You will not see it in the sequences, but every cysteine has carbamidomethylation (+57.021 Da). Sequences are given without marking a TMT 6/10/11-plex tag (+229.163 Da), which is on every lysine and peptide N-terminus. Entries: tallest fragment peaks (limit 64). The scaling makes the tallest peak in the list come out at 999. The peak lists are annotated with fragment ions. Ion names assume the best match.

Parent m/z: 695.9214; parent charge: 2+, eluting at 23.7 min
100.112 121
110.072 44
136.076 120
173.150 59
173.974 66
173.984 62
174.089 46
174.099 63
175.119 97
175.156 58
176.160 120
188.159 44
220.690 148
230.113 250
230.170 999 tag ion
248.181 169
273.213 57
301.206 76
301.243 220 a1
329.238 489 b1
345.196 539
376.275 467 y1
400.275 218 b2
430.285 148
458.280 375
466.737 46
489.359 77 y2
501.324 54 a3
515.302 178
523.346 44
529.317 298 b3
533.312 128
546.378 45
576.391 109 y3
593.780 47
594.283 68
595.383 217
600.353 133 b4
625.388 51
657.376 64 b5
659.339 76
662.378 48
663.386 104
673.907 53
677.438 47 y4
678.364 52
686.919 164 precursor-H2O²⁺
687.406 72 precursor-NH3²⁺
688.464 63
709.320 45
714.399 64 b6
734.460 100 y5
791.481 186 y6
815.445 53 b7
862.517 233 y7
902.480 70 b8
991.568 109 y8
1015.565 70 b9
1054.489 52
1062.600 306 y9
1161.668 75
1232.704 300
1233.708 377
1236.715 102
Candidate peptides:
1) VAEAGGTSLK, 99%
Calculated mass: 1389.8233 Da | Mass error: +3.5 ppm | Order not fixed by the main ion series: none

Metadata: Species of origin: Oceanidesulfovibrio marinus. Conditions of this sample: run type: fraction series; strain: CS1; material: cells. The proteins underwent trypsin digestion. Instrument: Q Exactive Plus (fragmentation by HCD).